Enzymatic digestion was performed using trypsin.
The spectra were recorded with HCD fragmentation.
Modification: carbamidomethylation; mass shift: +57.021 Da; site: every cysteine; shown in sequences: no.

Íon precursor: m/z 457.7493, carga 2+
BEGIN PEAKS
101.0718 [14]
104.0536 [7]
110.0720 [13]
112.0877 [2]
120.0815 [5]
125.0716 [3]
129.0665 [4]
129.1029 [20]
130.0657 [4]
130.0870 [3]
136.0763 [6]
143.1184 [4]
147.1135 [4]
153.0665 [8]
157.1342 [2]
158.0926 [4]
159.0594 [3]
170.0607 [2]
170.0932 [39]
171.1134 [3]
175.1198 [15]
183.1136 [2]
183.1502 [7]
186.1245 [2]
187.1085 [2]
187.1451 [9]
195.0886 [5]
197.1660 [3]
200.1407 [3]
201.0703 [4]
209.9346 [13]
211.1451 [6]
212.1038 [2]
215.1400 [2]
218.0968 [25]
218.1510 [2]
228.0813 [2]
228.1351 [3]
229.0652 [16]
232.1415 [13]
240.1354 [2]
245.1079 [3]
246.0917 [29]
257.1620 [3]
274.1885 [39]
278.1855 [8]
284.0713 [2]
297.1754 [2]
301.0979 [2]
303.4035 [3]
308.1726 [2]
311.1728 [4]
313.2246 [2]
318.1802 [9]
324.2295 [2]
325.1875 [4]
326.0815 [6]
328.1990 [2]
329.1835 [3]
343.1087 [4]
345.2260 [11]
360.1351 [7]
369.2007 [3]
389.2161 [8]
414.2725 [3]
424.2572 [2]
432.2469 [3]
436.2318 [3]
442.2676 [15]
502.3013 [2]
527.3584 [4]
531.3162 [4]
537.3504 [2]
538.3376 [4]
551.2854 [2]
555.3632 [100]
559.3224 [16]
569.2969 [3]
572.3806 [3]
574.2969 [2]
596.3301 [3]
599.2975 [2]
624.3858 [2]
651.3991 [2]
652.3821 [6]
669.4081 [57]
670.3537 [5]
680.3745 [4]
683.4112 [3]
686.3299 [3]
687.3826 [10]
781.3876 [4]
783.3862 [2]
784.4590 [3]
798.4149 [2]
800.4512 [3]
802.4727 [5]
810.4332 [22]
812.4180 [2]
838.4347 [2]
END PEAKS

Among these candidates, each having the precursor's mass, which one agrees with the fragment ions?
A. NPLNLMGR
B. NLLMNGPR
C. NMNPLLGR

C.

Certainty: 0.99
Peaks accounted for:
y1	175.1198
y2	232.1415
y3	345.2260
y5	555.3632
y5²⁺	278.1855
y6	669.4081
y7	800.4512
b2	246.0917
b3	360.1351
y1-NH3	158.0926
y3-NH3	328.1990
y5-NH3	538.3376
y6-NH3	652.3821
b2-H2O	228.0813
b2-NH3	229.0652
b3-NH3	343.1087
a2	218.0968
LG-CO internal	143.1184
LG internal	171.1134
PL-CO internal	183.1502
PL internal	211.1451
NP internal	212.1038
PLL internal	324.2295
NPL internal	325.1875
M immonium	104.0536
R-NH3 immonium	112.0877
Further peaks fit a co-eluting peptide: KAELLQQGIDVR, 3+, precursor 457.27. Ions: b2 200.1407, y2 274.1885, b3 329.1835, y3 389.2161, b4 442.2676, y4 502.3013, y5 559.3224, b6 683.4112, y6 687.3826